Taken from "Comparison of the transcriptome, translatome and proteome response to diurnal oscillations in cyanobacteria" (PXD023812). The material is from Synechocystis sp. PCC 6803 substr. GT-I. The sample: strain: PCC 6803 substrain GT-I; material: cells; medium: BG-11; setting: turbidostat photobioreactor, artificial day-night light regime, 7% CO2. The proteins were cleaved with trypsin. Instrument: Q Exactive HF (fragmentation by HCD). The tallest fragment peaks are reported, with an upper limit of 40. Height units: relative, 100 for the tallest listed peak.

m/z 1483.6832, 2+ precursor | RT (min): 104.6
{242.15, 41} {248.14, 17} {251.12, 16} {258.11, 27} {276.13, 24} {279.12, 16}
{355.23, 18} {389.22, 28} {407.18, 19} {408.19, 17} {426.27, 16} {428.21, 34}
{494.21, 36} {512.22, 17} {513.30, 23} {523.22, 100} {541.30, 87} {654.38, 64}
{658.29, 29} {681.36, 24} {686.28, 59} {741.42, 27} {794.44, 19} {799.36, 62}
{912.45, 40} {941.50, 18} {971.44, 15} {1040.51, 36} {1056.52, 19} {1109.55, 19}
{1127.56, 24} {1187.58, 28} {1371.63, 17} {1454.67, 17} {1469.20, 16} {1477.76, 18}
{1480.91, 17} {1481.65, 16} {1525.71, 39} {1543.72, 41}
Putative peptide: DAALGLLSAEDAN(+0.98)ETAPYFDYIIQFMS - very likely
Formula: C134H196N28O46S
Calculated monoisotopic mass: 2965.3579 Da
Error: -2.0 ppm
Matched intensity: 79%
Bonds covered: 11 of 26
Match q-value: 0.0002
Source protein: Allophycocyanin subunit alpha-B (apcD, P72870)
Protein positions: 135-161
Protein's organism: Synechocystis sp.
Neutral mass: 2965.352 Da
Annotation:
m/z 523.22: int PYFD
m/z 541.30: b6
m/z 654.38: b7
m/z 799.36: int PYFDYI
m/z 686.28: int PYFDY
m/z 242.15: int IQ
m/z 1543.72: b16
m/z 1525.71: b16-H2O
m/z 494.21: y4-H2O
m/z 428.21: b5
m/z 389.22: int IQF
m/z 741.42: b8
m/z 258.11: b3
m/z 276.13: int QF
m/z 1127.56: b12
m/z 513.30: a6
m/z 794.44: b9-H2O
m/z 1109.55: b12-H2O
m/z 407.18: int QFM
m/z 1056.52: b11
m/z 355.23: int IIQ
m/z 941.50: b10
m/z 1371.63: b14
m/z 1454.67: b15-H2O
m/z 408.19: int PYF
m/z 512.22: y4
m/z 248.14: int QF-CO
m/z 251.12: int FM-CO
m/z 279.12: int FM